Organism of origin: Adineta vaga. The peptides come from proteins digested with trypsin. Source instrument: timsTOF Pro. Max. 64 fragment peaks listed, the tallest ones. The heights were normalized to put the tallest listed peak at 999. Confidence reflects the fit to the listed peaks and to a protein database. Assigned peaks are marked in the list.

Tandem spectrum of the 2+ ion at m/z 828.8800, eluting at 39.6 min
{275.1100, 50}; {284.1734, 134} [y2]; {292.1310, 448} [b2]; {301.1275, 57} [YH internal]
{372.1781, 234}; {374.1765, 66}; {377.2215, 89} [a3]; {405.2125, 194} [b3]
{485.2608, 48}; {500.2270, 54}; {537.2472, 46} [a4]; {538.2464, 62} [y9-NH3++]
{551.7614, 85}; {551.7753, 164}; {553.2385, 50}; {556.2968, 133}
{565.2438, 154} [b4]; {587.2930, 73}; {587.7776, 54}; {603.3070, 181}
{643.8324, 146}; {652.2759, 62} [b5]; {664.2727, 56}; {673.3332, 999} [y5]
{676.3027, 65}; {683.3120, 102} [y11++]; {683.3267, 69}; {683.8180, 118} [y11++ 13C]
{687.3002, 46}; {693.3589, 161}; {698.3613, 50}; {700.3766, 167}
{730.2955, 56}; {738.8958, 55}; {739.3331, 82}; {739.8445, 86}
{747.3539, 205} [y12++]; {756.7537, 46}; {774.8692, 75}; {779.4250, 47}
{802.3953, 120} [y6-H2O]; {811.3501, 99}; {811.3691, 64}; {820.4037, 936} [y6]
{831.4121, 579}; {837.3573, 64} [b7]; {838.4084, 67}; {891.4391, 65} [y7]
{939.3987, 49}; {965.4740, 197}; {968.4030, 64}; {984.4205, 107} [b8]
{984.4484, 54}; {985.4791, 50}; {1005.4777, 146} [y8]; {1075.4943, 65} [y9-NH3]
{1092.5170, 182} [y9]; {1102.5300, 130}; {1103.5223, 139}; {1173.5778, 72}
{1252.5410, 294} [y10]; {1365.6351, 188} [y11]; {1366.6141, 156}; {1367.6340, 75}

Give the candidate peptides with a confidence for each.
YQLC[+57.0215]SNAFPEYHK (prob. 99%)

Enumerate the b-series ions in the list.
b2, b3, b4, b5, b7 and b8.

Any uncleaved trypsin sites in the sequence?
None were missed.

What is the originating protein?
Myosin heavy chain (EDS130_LOCUS23763, A0A814UHK3, Adineta ricciae), residues 324 to 336 (other genes whose proteins hold it: 12).

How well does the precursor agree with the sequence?
The mass error is +3.1 ppm, as the calculated m/z is 828.8774.